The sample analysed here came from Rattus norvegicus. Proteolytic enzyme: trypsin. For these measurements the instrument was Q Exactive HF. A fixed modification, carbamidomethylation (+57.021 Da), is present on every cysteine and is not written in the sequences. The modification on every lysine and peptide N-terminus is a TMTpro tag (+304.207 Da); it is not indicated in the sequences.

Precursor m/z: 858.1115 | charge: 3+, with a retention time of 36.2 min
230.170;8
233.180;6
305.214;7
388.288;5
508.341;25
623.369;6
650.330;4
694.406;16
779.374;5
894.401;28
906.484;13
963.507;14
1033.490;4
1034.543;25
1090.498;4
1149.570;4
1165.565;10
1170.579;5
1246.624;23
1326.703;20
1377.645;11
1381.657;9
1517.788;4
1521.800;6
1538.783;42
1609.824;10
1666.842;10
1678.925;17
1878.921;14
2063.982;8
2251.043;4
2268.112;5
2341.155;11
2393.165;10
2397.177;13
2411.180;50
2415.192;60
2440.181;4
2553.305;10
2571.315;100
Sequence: SEEEDKPDAGPDADGK
Confidence: 0.99
Other contenders: none in contention
Molecular formula: C90[13C]21H177N21[15N]6O41; Cleavages seen: 11 of 15; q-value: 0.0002; Protein match: A-kinase anchor protein 12 (Akap12, Q5QD51); Protein positions: 1466-1481; Organism: Rattus norvegicus
Labelled peaks:
y2: 508.341
y3: 623.369
y4: 694.406
y6: 906.484
y7: 963.507
y8: 1034.543
y9: 1149.570
y10: 1246.624
y11: 1678.925
b3: 650.330
b4: 779.374
b5: 894.401
b6: 1326.703
b8: 1538.783
b9: 1609.824
b10: 1666.842
b12: 1878.921
whole tag: 305.214